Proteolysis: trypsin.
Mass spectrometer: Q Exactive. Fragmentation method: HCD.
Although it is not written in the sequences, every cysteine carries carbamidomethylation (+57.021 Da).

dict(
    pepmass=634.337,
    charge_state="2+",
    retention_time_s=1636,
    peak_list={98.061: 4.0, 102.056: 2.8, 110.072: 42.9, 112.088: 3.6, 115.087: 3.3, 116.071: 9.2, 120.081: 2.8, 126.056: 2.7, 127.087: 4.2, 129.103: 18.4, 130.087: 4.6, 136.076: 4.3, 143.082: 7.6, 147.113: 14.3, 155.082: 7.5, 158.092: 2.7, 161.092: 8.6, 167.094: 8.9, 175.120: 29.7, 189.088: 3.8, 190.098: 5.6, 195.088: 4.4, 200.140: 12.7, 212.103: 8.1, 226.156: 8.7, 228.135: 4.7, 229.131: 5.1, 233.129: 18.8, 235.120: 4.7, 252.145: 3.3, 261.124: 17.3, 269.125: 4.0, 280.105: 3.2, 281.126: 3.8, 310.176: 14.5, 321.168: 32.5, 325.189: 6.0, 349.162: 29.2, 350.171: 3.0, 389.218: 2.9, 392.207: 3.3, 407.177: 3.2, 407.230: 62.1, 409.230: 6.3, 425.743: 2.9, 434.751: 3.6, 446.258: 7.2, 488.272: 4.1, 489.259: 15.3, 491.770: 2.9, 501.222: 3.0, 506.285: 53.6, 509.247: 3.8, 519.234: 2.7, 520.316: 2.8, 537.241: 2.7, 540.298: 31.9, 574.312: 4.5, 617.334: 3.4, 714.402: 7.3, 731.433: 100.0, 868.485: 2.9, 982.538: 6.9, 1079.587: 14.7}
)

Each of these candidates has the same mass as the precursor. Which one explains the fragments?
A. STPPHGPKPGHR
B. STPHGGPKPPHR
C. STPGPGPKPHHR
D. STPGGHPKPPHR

D
How many b and y ions does each candidate match? 6 for A, 11 for B, 6 for C and 13 for D.

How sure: 99%
Peaks accounted for: 731.433 y6+; 506.285 y4+; 110.072 immonium H; 540.298 y10++; 175.120 y1+; 349.162 int(PGGH); 489.259 y4-NH3+; 1079.587 y10+; 167.094 int(GH-CO); 226.156 int(PK); 161.092 a2+; 212.103 int(PGG); 155.082 int(PG); 714.402 y6-NH3+; 982.538 y9+; 409.230 y3+; 235.120 int(HP); 574.312 int(PGGHPK); 195.088 int(GH); 127.087 int(PG-CO); 488.272 y4-H2O+; 269.125 b6++; 509.247 a6+; 189.088 b2+; 434.751 y7++; 112.088 immonium R-NH3; 392.207 y3-NH3+; 491.770 y9++; 868.485 y7+; 519.234 b6-H2O+; 158.092 y1-NH3+; 537.241 b6+